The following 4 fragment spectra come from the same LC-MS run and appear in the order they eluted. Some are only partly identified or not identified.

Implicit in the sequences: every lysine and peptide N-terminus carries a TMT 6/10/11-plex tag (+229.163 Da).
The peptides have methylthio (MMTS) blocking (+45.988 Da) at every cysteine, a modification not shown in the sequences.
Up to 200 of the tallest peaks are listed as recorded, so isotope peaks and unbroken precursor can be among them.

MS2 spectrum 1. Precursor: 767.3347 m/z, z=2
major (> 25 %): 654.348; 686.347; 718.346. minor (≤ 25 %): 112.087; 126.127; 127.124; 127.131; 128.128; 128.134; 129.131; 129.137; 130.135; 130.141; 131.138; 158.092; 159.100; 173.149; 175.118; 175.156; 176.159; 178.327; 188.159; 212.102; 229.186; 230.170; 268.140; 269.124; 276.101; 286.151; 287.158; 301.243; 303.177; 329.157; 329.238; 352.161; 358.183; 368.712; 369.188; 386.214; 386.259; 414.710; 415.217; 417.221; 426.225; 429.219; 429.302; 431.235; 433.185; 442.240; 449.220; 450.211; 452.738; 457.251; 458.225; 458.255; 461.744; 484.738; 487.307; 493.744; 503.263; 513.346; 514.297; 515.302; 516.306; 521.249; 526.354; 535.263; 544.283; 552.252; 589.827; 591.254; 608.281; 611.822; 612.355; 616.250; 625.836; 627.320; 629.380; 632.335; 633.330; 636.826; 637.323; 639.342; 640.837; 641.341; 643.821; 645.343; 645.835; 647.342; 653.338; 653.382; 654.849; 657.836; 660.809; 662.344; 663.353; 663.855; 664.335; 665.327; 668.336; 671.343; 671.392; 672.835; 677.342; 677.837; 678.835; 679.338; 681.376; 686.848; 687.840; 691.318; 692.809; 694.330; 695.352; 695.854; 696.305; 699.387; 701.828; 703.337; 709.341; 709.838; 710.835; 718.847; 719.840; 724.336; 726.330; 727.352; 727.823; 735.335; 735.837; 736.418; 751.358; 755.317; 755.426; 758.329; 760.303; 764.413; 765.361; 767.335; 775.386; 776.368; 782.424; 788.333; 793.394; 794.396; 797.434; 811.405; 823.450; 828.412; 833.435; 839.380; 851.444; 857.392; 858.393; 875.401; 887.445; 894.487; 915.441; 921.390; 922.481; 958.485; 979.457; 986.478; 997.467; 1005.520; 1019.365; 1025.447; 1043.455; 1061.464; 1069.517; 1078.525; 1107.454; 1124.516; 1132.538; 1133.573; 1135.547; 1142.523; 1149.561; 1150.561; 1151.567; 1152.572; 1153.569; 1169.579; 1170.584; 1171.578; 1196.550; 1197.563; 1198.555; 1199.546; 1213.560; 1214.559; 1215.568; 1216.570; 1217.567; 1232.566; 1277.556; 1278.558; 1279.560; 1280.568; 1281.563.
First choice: VGEPS[Phospho]M[Oxidation]SAM[Oxidation]QR
Confidence: moderate, 70%
Other candidates: VGEPSM[Oxidation]S[Phospho]AM[Oxidation]QR (very low, 30%)
The doubt is over which residue is modified.
Measured neutral mass: 1532.655 Da
Assignments for the leading candidate: {"112.087": "R-NH3 immonium", "126.127": "reporter", "127.124": "reporter", "127.131": "reporter", "128.128": "reporter", "128.134": "reporter", "129.131": "reporter", "129.137": "reporter", "130.135": "reporter", "130.141": "reporter", "131.138": "reporter", "158.092": "y1-NH3", "175.118": "y1", "230.170": "cleaved tag", "286.151": "y2-NH3", "301.243": "a1", "303.177": "y2", "329.238": "b1", "386.214": "y3-CH4SO", "386.259": "b2", "433.185": "y3-NH3", "450.211": "y3", "457.251": "y4-CH4SO", "458.255": "y4-CH4SO+i", "487.307": "a3", "515.302": "b3", "516.306": "b3+i", "521.249": "y4", "544.283": "y5-CH4SO", "591.254": "y5-NH3", "608.281": "y5", "612.355": "b4", "681.376": "b5-H3PO4", "691.318": "y6-CH4SO", "718.346": "prec-H3PO4(2+)", "718.847": "prec-H3PO4(2+)+i", "735.335": "prec-CH4SO(2+)", "735.837": "prec-CH4SO(2+)+i", "755.317": "y6", "758.329": "prec-H2O(2+)", "767.335": "prec(2+)", "828.412": "b6-H3PO4", "915.441": "b7-H3PO4", "921.390": "y8-H3PO4", "986.478": "b8-H3PO4", "1019.365": "y8", "1107.454": "y10-H3PO4"}

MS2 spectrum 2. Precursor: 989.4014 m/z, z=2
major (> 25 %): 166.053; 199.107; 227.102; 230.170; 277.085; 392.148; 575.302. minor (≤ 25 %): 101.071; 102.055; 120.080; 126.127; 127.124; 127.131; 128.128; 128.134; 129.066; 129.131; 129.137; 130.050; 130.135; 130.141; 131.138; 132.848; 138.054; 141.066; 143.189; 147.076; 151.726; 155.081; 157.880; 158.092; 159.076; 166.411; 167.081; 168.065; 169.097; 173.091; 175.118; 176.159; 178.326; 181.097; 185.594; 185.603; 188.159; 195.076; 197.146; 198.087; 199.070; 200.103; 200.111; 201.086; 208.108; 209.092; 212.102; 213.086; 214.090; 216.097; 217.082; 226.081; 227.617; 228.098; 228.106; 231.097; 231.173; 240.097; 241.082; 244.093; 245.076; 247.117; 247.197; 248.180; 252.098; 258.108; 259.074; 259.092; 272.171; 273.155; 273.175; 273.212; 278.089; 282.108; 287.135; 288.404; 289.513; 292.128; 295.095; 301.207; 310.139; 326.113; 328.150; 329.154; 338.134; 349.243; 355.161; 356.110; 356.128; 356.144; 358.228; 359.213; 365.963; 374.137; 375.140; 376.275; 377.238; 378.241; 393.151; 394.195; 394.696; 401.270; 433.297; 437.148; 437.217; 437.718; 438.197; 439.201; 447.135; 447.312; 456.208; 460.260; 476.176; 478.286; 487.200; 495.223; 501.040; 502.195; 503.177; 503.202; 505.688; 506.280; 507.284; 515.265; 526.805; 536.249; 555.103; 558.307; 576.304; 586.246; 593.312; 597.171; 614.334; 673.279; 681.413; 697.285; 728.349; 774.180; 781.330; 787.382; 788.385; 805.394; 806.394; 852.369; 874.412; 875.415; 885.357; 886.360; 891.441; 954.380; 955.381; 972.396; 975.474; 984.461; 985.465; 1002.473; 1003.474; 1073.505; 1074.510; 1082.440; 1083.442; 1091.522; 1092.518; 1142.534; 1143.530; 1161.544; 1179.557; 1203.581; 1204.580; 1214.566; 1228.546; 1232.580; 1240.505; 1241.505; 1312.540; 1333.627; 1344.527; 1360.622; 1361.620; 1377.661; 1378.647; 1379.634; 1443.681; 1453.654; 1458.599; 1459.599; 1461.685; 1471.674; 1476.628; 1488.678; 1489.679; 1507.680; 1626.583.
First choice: FES[Phospho]PDSQASAEQPEM[Oxidation]
Confidence: very high, 99%
Other candidates: n/a
Backbone bonds with an ion: 9 of 14
Measured neutral mass: 1976.788 Da
Assignments: {"101.071": "Q immonium", "102.055": "E immonium", "120.080": "F immonium", "126.127": "reporter", "127.124": "reporter", "127.131": "reporter", "128.128": "reporter", "128.134": "reporter", "129.131": "reporter", "129.137": "reporter", "130.135": "reporter", "130.141": "reporter", "131.138": "reporter", "141.066": "int AS-H2O", "159.076": "int AS", "166.053": "y1", "173.091": "int AE-CO", "198.087": "int SQ-H2O", "199.107": "int PE-CO", "200.103": "int QA", "200.111": "int PE-CO+i", "201.086": "int AE", "209.092": "int PE-H2O", "213.086": "int PD", "214.090": "int PD+i", "216.097": "int SQ", "227.102": "int PE", "228.106": "int PE+i", "230.170": "cleaved tag", "231.097": "y2-CH4SO", "231.173": "cleaved tag+i", "240.097": "int EQ-H2O", "258.108": "int EQ", "277.085": "y2-H2O", "278.089": "y2-H2O+i", "287.135": "int SQA", "295.095": "y2", "328.150": "y3-CH4SO", "329.154": "y3-CH4SO+i", "349.243": "a1", "355.161": "int EQP", "374.137": "y3-H2O", "375.140": "y3-H2O+i", "377.238": "b1", "378.241": "b1+i", "392.148": "y3", "393.151": "y3+i", "456.208": "y4-CH4SO", "478.286": "a2", "502.195": "y4-H2O", "503.177": "y4-NH3", "503.202": "y4-H2O+i", "506.280": "b2", "507.284": "b2+i", "575.302": "b3-H3PO4", "576.304": "b3-H3PO4+i", "586.246": "int PDSQAS", "673.279": "b3", "787.382": "b5-H3PO4", "788.385": "b5-H3PO4+i", "874.412": "b6-H3PO4", "875.415": "b6-H3PO4+i", "885.357": "b5", "886.360": "b5+i", "954.380": "b6-H2O", "955.381": "b6-H2O+i", "972.396": "b6", "1002.473": "b7-H3PO4", "1003.474": "b7-H3PO4+i", "1073.505": "b8-H3PO4", "1082.440": "b7-H2O", "1083.442": "b7-H2O+i", "1240.505": "b9-H2O", "1360.622": "b11-H3PO4", "1458.599": "b11", "1459.599": "b11+i", "1488.678": "b12-H3PO4"}

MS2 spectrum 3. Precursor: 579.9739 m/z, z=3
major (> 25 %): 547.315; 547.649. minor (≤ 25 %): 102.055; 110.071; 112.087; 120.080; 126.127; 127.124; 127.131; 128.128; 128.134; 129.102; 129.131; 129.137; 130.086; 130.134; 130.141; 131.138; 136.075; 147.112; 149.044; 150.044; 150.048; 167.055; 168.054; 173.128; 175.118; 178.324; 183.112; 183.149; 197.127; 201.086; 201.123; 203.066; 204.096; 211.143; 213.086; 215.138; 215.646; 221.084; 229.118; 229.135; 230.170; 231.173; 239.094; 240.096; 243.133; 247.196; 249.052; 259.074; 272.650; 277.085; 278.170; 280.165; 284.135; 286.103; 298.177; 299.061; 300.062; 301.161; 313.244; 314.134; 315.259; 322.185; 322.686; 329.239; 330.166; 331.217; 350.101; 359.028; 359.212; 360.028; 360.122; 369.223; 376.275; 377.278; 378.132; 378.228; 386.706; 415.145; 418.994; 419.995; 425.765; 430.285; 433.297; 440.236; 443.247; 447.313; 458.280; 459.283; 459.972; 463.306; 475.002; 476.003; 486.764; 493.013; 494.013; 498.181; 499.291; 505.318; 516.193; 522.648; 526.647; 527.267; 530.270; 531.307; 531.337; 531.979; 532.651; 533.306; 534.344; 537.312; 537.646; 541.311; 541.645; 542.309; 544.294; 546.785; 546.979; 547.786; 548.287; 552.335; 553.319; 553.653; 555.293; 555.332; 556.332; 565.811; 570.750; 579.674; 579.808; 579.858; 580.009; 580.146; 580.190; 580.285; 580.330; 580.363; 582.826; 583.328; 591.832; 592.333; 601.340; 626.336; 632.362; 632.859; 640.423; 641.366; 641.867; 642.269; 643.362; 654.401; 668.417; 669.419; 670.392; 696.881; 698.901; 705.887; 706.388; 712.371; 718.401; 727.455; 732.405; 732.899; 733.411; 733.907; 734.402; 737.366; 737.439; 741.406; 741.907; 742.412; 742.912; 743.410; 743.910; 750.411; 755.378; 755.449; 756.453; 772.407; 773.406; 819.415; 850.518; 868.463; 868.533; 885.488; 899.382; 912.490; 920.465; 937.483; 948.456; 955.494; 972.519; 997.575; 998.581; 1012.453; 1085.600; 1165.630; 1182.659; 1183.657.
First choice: EVPISLEVS[Phospho]RGSR
Confidence: low, 50%
Other candidates: EVPISLEVSRGS[Phospho]R (low, 40%)
The doubt is over which residue is modified.
Measured neutral mass: 1736.900 Da
Assignments for the leading candidate: {"102.055": "E immonium", "112.087": "R-NH3 immonium", "126.127": "reporter", "127.124": "reporter", "127.131": "reporter", "128.128": "reporter", "128.134": "reporter", "129.131": "reporter", "129.137": "reporter", "130.134": "reporter", "130.141": "reporter", "131.138": "reporter", "173.128": "int IS-CO", "175.118": "y1", "183.112": "int IS-H2O", "183.149": "int PI-CO", "197.127": "int VP", "201.123": "int IS", "211.143": "int PI", "215.138": "int LE-CO", "229.118": "int EV", "229.135": "y4-H2O(2+)", "230.170": "cleaved tag", "231.173": "cleaved tag+i", "243.133": "int LE", "272.650": "y5-H3PO4(2+)", "280.165": "int PIS-H2O", "298.177": "int PIS", "301.161": "y3-H2O", "322.185": "y6-H3PO4(2+)", "322.686": "y6-H3PO4(2+)+i", "330.166": "int SLE", "331.217": "a1", "359.212": "b1", "386.706": "y7-H3PO4(2+)", "430.285": "a2", "443.247": "y8-H3PO4(2+)", "458.280": "b2", "459.283": "b2+i", "486.764": "y9-H3PO4(2+)", "544.294": "y5-H3PO4", "547.315": "prec-H3PO4(3+)", "547.649": "prec-H3PO4(3+)+i", "555.332": "b3", "556.332": "b3+i", "591.832": "y11-H3PO4(2+)", "592.333": "y11-H3PO4(2+)+i", "640.423": "a4", "641.366": "y12-H3PO4(2+)", "641.867": "y12-H3PO4(2+)+i", "642.269": "y5", "643.362": "y6-H3PO4", "668.417": "b4", "669.419": "b4+i", "727.455": "a5", "733.411": "b12-H3PO4(2+)", "733.907": "b12-H3PO4(2+)+i", "734.402": "b12-H3PO4(2+)+2i", "737.439": "b5-H2O", "755.449": "b5", "756.453": "b5+i", "772.407": "y7-H3PO4", "773.406": "y7-H3PO4+i", "850.518": "b6-H2O", "868.533": "b6", "885.488": "y8-H3PO4", "972.519": "y9-H3PO4", "997.575": "b7", "998.581": "b7+i", "1085.600": "y10-H3PO4", "1182.659": "y11-H3PO4", "1183.657": "y11-H3PO4+i"}

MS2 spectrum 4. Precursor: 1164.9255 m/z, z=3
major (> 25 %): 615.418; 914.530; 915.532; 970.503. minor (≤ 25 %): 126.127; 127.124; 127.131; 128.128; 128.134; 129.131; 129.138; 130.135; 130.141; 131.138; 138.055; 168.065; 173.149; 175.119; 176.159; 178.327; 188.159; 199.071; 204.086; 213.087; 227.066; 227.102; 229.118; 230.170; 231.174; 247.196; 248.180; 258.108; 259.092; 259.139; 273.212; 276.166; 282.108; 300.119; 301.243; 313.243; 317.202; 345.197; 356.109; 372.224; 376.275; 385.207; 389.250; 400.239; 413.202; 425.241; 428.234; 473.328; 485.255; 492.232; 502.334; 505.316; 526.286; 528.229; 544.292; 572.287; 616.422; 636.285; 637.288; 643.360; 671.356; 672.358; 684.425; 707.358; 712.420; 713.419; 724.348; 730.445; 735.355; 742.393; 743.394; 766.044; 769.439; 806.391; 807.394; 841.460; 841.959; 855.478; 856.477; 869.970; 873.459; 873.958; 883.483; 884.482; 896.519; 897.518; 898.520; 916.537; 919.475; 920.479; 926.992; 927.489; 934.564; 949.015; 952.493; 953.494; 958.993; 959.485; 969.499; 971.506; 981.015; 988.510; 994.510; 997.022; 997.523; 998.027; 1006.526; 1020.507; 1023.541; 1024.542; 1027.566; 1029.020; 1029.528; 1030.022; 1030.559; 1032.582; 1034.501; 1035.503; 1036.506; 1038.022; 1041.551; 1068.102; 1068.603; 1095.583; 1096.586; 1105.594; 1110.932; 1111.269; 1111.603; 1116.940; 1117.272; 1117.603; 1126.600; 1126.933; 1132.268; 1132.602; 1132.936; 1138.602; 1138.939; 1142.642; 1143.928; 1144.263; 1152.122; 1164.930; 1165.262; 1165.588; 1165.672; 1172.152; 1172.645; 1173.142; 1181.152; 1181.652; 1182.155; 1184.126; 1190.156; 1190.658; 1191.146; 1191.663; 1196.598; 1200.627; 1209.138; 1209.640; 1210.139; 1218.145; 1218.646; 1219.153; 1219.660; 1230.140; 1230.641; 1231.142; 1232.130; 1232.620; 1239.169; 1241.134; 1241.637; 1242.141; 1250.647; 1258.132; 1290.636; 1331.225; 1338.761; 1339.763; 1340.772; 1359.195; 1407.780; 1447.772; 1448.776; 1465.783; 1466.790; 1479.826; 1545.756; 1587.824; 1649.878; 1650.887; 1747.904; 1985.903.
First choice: DM[Oxidation]GSVALDPEAGKGNAS[Phospho]PVLDPSDLILTR
Confidence: very high, 99%
Other candidates: n/a
Backbone bonds with an ion: 19 of 28
Measured neutral mass: 3491.755 Da
Assignments: {"126.127": "reporter", "127.124": "reporter", "127.131": "reporter", "128.128": "reporter", "128.134": "reporter", "129.131": "reporter", "129.138": "reporter", "130.135": "reporter", "130.141": "reporter", "131.138": "reporter", "175.119": "y1", "213.087": "int DP", "227.102": "int PE", "229.118": "int LD", "230.170": "cleaved tag", "231.174": "cleaved tag+i", "258.108": "int EAG", "259.139": "y2-NH3", "276.166": "y2", "282.108": "int DPS-H2O", "300.119": "int DPS", "317.202": "a1", "345.197": "b1", "372.224": "y3-NH3", "389.250": "y3", "400.239": "y7-H2O(2+)", "413.202": "int LDPS", "425.241": "int PVLD", "428.234": "b2-CH4SO", "485.255": "b3-CH4SO", "492.232": "b2", "502.334": "y4", "526.286": "int PSDLI", "572.287": "b4-CH4SO", "615.418": "y5", "616.422": "y5+i", "636.285": "b4", "671.356": "b5-CH4SO", "672.358": "b5-CH4SO+i", "707.358": "a5", "712.420": "int PEAGK", "713.419": "int PEAGK+i", "730.445": "y6", "735.355": "b5", "742.393": "b6-CH4SO", "743.394": "b6-CH4SO+i", "769.439": "int PEAGKG", "806.391": "b6", "807.394": "b6+i", "855.478": "b7-CH4SO", "856.477": "b7-CH4SO+i", "873.459": "b13(2+)", "873.958": "b13(2+)+i", "896.519": "y8-H2O", "897.518": "y8-H2O+i", "898.520": "y8-H2O+2i", "914.530": "y8", "915.532": "y8+i", "916.537": "y8+2i", "919.475": "b7", "920.479": "b7+i", "958.993": "b15(2+)", "970.503": "b8-CH4SO", "971.506": "b8-CH4SO+i", "994.510": "b16(2+)", "1029.020": "b17-H3PO4(2+)", "1029.528": "b17-H3PO4(2+)+i", "1030.022": "b17-H3PO4(2+)+2i", "1032.582": "y18-H3PO4(2+)", "1034.501": "b8", "1035.503": "b8+i", "1036.506": "b8+2i", "1068.102": "y19-H3PO4(2+)", "1068.603": "y19-H3PO4(2+)+i", "1132.268": "prec-H3PO4(3+)", "1142.642": "y10", "1164.930": "prec(3+)", "1181.152": "y21-H3PO4(2+)", "1181.652": "y21-H3PO4(2+)+i", "1182.155": "y21-H3PO4(2+)+2i", "1196.598": "b10-CH4SO", "1230.140": "y21(2+)", "1230.641": "y21(2+)+i", "1231.142": "y21(2+)+2i", "1241.134": "b21-H3PO4(2+)", "1241.637": "b21-H3PO4(2+)+i", "1242.141": "b21-H3PO4(2+)+2i", "1338.761": "y12", "1339.763": "y12+i", "1340.772": "y12+2i", "1407.780": "y13-H3PO4", "1649.878": "y16-H3PO4", "1650.887": "y16-H3PO4+i"}

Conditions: The sample was sourced from Mus musculus. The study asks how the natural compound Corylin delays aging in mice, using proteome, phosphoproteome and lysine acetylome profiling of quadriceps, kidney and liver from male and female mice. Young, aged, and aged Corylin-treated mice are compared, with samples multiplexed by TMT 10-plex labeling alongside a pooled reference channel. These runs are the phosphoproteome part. Conditions of this sample: strain: C57BL/6J; material: quadriceps muscle; extract: TiO2 phosphopeptide enrichment (acetyl-lysine flow-through); sex: female; mixed groups: young, aged, aged + Corylin, pooled reference. Protein cleavage by trypsin. The mass spectrometer used for acquisition was Orbitrap Fusion Lumos.